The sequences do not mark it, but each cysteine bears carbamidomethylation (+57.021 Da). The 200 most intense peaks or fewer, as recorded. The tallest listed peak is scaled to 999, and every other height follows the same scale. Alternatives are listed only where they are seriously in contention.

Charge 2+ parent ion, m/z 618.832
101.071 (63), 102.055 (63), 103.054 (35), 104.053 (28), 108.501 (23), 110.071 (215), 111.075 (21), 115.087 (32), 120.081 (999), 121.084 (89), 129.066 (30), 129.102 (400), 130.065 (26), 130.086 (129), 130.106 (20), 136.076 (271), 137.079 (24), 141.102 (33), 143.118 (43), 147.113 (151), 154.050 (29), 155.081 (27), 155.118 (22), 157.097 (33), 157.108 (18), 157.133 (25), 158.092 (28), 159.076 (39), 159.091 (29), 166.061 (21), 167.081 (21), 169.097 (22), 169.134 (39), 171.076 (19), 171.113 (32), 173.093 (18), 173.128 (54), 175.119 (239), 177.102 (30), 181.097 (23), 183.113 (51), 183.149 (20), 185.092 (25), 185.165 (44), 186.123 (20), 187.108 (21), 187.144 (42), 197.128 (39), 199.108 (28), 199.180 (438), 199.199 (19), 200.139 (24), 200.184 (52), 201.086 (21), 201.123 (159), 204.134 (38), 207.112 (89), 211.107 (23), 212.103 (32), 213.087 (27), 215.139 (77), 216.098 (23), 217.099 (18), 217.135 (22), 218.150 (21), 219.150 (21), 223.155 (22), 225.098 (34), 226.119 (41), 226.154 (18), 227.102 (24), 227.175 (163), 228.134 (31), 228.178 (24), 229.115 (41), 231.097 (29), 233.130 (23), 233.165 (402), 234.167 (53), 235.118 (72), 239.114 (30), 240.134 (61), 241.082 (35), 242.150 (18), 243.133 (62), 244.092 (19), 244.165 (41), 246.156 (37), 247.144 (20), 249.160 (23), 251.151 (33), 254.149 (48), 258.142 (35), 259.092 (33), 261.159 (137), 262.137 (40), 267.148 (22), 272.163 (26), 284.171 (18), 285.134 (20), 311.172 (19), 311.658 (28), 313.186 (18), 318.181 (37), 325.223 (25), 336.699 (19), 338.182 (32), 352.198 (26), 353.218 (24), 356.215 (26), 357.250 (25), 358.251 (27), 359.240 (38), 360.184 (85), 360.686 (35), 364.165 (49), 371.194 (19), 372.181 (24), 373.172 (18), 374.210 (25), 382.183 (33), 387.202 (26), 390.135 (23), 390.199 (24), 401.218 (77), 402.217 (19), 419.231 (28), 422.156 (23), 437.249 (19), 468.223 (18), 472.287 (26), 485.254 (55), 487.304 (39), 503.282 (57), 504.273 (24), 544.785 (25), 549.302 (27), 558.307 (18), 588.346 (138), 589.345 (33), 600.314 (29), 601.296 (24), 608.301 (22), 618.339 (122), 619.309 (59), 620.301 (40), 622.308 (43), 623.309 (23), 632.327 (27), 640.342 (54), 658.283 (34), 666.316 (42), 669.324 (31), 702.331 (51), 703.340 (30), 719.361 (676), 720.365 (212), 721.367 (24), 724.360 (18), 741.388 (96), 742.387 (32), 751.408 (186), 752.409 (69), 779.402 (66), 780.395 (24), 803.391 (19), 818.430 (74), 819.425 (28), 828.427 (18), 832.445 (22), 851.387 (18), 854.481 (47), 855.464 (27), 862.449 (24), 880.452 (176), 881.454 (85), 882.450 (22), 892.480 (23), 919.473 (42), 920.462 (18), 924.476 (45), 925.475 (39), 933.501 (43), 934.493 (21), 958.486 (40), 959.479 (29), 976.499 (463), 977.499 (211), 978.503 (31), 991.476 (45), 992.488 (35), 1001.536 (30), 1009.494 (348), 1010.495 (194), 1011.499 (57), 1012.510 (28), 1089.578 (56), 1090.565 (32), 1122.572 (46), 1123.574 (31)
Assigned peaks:
| m/z | ion |
|---|---|
| 175.119 | y1 |
| 338.182 | y2 |
| 485.254 | y3 |
| 622.308 | y4 |
| 719.361 | y5 |
| 360.184 | y5++ |
| 818.430 | y6 |
| 919.473 | y7 |
| 976.499 | y8 |
| 1089.578 | y9 |
| 261.159 | b2 |
| 318.181 | b3 |
| 419.231 | b4 |
| 157.108 | y1-H2O |
| 158.092 | y1-NH3 |
| 468.223 | y3-NH3 |
| 702.331 | y5-NH3 |
| 958.486 | y8-H2O |
| 401.218 | b4-H2O |
| 233.165 | a2 |
| 143.118 | internal LG-CO |
| 159.076 | internal GT |
| 169.134 | internal VP-CO |
| 171.113 | internal LG |
| 173.128 | internal TV-CO |
| 183.113 | internal TV-H2O |
| 197.128 | internal VP |
| 201.123 | internal TV |
| 235.118 | internal PH |
| 240.134 | internal GTV-H2O |
| 258.142 | internal GTV |
| 285.134 | internal HF |
| 110.071 | Imm-H |
| 120.081 | Imm-F |
| 136.076 | Imm-Y |
| 111.075 | Imm-H M+1 |
| 121.084 | Imm-F M+1 |
| 137.079 | Imm-Y M+1 |
| 234.167 | a2 M+1 |
| 360.686 | y5++ M+1 |
| 402.217 | b4-H2O M+1 |
| 623.309 | y4 M+1 |
| 703.340 | y5-NH3 M+1 |
| 720.365 | y5 M+1 |
| 721.367 | y5 M+2 |
| 977.499 | y8 M+1 |
| 978.503 | y8 M+2 |
Leading candidate: FLGTVPHFYR
ID confidence: almost certain, 99%
Other contenders: nothing close
Calculated mass: 1235.6451 Da
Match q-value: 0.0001
Observed mass: 1235.649 Da

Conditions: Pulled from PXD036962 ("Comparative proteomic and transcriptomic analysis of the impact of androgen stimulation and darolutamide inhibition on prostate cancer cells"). The material is from Homo sapiens. Recorded for this sample: strain: VCaP; material: prostate cancer cell line. Protease for the digest: trypsin. Mass spectrometer Q Exactive Plus, fragmentation HCD.